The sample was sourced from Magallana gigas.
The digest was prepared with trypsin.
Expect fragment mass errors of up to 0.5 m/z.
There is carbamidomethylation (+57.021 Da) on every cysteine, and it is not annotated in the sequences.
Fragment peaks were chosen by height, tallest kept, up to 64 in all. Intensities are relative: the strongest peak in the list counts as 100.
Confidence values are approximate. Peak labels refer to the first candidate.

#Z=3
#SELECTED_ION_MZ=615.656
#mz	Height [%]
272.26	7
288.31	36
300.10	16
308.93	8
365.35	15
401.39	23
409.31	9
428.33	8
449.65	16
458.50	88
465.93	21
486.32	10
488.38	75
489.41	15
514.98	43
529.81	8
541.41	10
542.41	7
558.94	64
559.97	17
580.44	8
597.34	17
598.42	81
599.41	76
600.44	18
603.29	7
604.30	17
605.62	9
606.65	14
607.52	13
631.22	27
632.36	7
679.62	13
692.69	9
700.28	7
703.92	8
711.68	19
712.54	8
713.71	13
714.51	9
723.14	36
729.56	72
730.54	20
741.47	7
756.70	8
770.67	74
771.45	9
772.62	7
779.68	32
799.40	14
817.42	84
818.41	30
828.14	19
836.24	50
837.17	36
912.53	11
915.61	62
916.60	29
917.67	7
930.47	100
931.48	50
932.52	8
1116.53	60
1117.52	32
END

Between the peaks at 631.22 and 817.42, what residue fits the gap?
With a residue mass of 186.08, tryptophan (W) matches the gap of 186.20.

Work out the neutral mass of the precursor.
First m/z − 1.00728, then × 3: 1843.946 Da.

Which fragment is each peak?
288.31: y2; 401.39: y3; 488.38: y4; 308.93: y5²⁺; 729.56: y6; 365.35: y6²⁺; 915.61: y7; 458.50: y7²⁺; 514.98: y8²⁺; 631.22: b6; 817.42: b7; 409.31: b7²⁺; 930.47: b8; 465.93: b8²⁺; 1116.53: b9; 558.94: b9²⁺; 679.62: b11²⁺; 723.14: b12²⁺; 779.68: b13²⁺; 836.24: b14²⁺; 828.14: y13-H2O²⁺; 799.40: b7-H2O; 770.67: b13-H2O²⁺; 603.29: a6; 489.41: y4+i; 632.36: b6+i; 730.54: y6+i; 818.41: b7+i; 916.60: y7+i; 931.48: b8+i; 1117.52: b9+i

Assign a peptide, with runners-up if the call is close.
TAEEEAWIWLQSLIR
Certainty: firm

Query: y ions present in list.
y2, y3, y4, y5, y6, y7 and y8.

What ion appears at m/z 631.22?
The peak at m/z 631.22 is the ion b6, which here means the first 6 residues (TAEEEA), charge 1+.

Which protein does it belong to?
C-type lectin domain-containing protein (A0A8W8P4E8), residues 150 to 164 (other genes whose proteins hold it: 1).

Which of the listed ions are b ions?
b6, b7, b8, b9, b11, b12, b13 and b14.